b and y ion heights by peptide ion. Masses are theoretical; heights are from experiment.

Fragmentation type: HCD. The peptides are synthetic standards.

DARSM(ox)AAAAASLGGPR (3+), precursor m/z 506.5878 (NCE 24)
386.215 100 (y4)
431.198 64 (b9 2+)
395.679 56 (b8 2+)
586.331 49 (y6)
360.161 35 (b7 2+)
657.368 33 (y7)
466.716 26 (b10 2+)
499.299 26 (y5)
790.351 22 (b8)
329.193 20 (y3)
728.405 20 (y8)
799.442 19 (y9)
324.642 16 (b6 2+)
648.277 16 (b6)
510.232 15 (b11 2+)
719.314 15 (b7)
861.388 13 (b9)
293.669 5 (y6 2+)
932.425 5 (b10)
1019.457 5 (b11)
250.153 4 (y5 2+)
400.225 4 (y9 2+)
289.124 3 (b5 2+)
364.706 3 (y8 2+)
577.240 3 (b5)
175.119 2 (y1)
272.172 2 (y2)
595.285 2 (b13 2+)
870.479 1 (y10)

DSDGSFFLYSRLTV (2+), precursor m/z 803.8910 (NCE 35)
738.414 100 (y6)
998.567 90 (y8)
851.499 86 (y7)
575.351 58 (y5)
1145.635 44 (y9)
203.066 23 (b2)
219.134 17 (y2)
488.319 15 (y4)
375.115 14 (b4)
462.147 14 (b5)
1232.667 12 (y10)
1289.689 11 (y11)
318.093 10 (b3)
609.215 6 (b6)
756.284 6 (b7)
1275.564 5 (b11)
118.086 3 (y1)
1404.716 3 (y12)
869.368 2 (b8)
332.218 1 (y3)

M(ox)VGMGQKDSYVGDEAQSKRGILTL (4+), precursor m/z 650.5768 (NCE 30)
785.065 100 (y22 3+)
694.381 73 (y13 2+)
743.915 36 (y14 2+)
247.111 26 (b2)
132.102 23 (y1)
926.476 21 (y17 2+)
868.963 18 (y16 2+)
233.150 17 (y2)
722.378 17 (y20 3+)
608.356 15 (y11 2+)
304.133 14 (b3)
818.088 12 (y23 3+)
825.446 12 (y15 2+)
543.835 9 (y10 2+)
766.058 9 (y21 3+)
990.523 9 (y18 2+)
660.685 8 (y18 3+)
887.567 8 (y8)
496.279 5 (y14 3+)
665.870 5 (y12 2+)
672.440 5 (y6)
950.407 5 (b9)
432.191 3 (b8 2+)
435.173 3 (b4)
444.287 3 (y8 2+)
475.707 3 (b9 2+)
557.239 3 (b10 2+)
620.253 3 (b6)
1015.626 3 (y9)
1113.470 3 (b10)
346.234 2 (y3)
1387.754 2 (y13)

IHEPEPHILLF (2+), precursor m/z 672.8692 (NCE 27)
533.788 100 (b9 2+)
477.246 90 (b4)
380.193 75 (b3)
420.704 73 (b7 2+)
251.150 67 (b2)
965.545 45 (y8)
590.330 41 (b10 2+)
616.327 25 (y10 2+)
1094.588 22 (y9)
279.170 21 (y2)
739.450 19 (y6)
840.400 15 (b7)
166.086 13 (y1)
606.288 13 (b5)
953.484 13 (b8)
1066.568 11 (b9)
703.341 6 (b6)
392.254 2 (y3)
505.338 1 (y4)
1231.647 1 (y10)

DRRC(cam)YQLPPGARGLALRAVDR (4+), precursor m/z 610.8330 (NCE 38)
175.119 100 (y1)
440.198 12 (b6 2+)
717.729 12 (b19 3+)
756.071 12 (b20 3+)
483.620 11 (y14 3+)
376.169 6 (b5 2+)
496.740 6 (b7 2+)
460.251 5 (y4)
545.267 4 (b8 2+)
724.926 4 (y14 2+)
214.622 3 (b3 2+)
622.304 3 (b10 2+)
657.822 3 (b11 2+)
671.699 3 (y18 3+)
272.135 2 (b2)
294.637 2 (b4 2+)
451.269 2 (y13 3+)
485.793 2 (y9 2+)
490.918 2 (b12 3+)

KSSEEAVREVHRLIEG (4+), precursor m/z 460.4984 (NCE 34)
704.389 100 (y12 2+)
768.910 96 (y13 2+)
470.248 89 (b12 3+)
639.867 85 (y11 2+)
507.943 81 (b13 3+)
545.637 63 (b14 3+)
812.426 48 (y14 2+)
587.351 44 (y5)
588.651 44 (b15 3+)
604.349 37 (y10 2+)
370.212 33 (y9 3+)
508.754 33 (b9 2+)
362.709 30 (y6 2+)
412.243 30 (y7 2+)
570.964 26 (y15 3+)
205.082 22 (y2)
403.235 22 (y10 3+)
432.209 19 (b4)
541.953 19 (y14 3+)
724.410 19 (y6)
761.410 19 (b13 2+)
444.233 15 (b8 2+)
554.815 15 (y9 2+)
558.288 15 (b10 2+)
216.134 11 (b2)
303.166 11 (b3)
431.250 7 (y4)
512.943 7 (y13 3+)
561.251 7 (b5)
626.818 7 (b11 2+)
318.166 4 (y3)
426.914 4 (y11 3+)

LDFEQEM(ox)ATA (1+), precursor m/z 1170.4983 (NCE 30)
505.229 100 (b4)
762.330 91 (b6)
376.187 75 (b3)
633.288 74 (b5)
229.118 53 (b2)
409.175 36 (y4)
909.366 31 (b7)
980.403 22 (b8)
191.103 18 (y2)
666.276 16 (y6)

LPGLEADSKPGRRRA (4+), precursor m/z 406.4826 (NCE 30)
309.858 100 (y8 3+)
503.946 82 (y14 3+)
621.837 63 (y11 2+)
471.595 54 (y13 3+)
706.889 52 (y13 2+)
464.283 39 (y8 2+)
557.315 39 (y10 2+)
356.720 38 (y6 2+)
521.797 21 (y9 2+)
678.379 19 (y12 2+)
414.894 15 (y11 3+)
452.588 15 (y12 3+)
268.166 14 (b3)
348.200 12 (y9 3+)
371.879 7 (y10 3+)
211.144 6 (b2)
420.767 3 (y7 2+)
689.383 3 (b13 2+)
696.356 3 (b7)
246.156 2 (y2)
510.292 2 (b5)

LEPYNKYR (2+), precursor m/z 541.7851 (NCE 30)
420.722 100 (y6 2+)
840.436 46 (y6)
243.134 13 (b2)
580.320 8 (y4)
743.383 7 (y5)
175.119 3 (y1)
485.243 3 (y7 2+)
338.182 2 (y2)
372.195 2 (y5 2+)
466.277 1 (y3)
969.479 1 (y7)

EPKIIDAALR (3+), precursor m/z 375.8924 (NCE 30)
545.304 100 (y5)
430.277 89 (y4)
359.240 51 (y3)
288.203 26 (y2)
658.388 26 (y6)
175.119 25 (y1)
468.282 24 (b4)
355.198 22 (b3)
771.472 20 (y7)
227.103 16 (b2)
348.700 5 (b6 2+)
215.642 4 (y4 2+)
291.186 3 (b5 2+)
581.366 3 (b5)
234.644 2 (b4 2+)

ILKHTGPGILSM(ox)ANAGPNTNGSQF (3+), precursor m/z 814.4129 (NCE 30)
166.086 100 (y1)
294.145 60 (y2)
760.916 55 (b15 2+)
789.427 53 (b16 2+)
725.398 47 (b14 2+)
894.975 46 (b18 2+)
459.282 38 (b9 2+)
917.557 38 (b9)
1030.641 35 (b10)
945.499 30 (b19 2+)
515.824 23 (b10 2+)
1031.031 23 (b21 2+)
1002.520 22 (b20 2+)
1074.547 21 (b22 2+)
668.376 20 (b13 2+)
227.175 19 (b2)
804.473 16 (b8)
632.858 15 (b12 2+)
559.340 12 (b11 2+)
593.377 12 (b5)
650.398 11 (b6)
381.177 7 (y3)